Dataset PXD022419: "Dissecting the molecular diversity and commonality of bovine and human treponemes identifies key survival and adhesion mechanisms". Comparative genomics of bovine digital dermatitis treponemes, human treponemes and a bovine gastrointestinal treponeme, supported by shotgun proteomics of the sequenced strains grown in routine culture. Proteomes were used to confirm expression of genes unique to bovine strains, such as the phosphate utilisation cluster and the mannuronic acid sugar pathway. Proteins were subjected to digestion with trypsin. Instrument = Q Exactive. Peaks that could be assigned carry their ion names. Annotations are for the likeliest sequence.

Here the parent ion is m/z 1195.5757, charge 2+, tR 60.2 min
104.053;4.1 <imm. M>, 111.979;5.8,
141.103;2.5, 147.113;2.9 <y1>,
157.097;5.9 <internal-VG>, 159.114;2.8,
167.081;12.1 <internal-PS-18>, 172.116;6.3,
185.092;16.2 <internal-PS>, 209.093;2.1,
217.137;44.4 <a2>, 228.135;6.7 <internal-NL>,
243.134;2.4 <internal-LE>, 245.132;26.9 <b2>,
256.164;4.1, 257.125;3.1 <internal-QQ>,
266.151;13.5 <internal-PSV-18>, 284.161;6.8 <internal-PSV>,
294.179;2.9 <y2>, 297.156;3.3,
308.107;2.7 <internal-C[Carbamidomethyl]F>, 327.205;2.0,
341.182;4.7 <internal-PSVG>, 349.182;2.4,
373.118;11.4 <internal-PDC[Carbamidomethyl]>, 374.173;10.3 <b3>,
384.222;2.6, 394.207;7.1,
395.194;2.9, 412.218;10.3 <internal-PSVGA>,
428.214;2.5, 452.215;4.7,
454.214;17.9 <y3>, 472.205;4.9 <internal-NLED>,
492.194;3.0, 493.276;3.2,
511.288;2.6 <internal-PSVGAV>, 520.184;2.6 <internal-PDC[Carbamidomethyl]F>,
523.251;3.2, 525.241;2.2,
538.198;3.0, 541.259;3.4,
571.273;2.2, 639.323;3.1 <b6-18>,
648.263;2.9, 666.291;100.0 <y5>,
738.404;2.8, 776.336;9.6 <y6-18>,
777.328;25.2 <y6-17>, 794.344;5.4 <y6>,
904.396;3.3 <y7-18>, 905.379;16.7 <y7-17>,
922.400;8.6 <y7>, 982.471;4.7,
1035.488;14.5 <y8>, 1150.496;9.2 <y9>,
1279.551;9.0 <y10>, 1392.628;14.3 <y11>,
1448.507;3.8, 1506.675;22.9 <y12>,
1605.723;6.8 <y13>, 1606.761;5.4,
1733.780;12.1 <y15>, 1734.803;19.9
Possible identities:
* MLEPSVGAVNLEDIQQPDC[Carbamidomethyl]FK	99%
Chemical formula: C103H164N26O35S2
Calculated mass: 2389.1294 Da
Error: +3.1 ppm
Explained intensity: 81%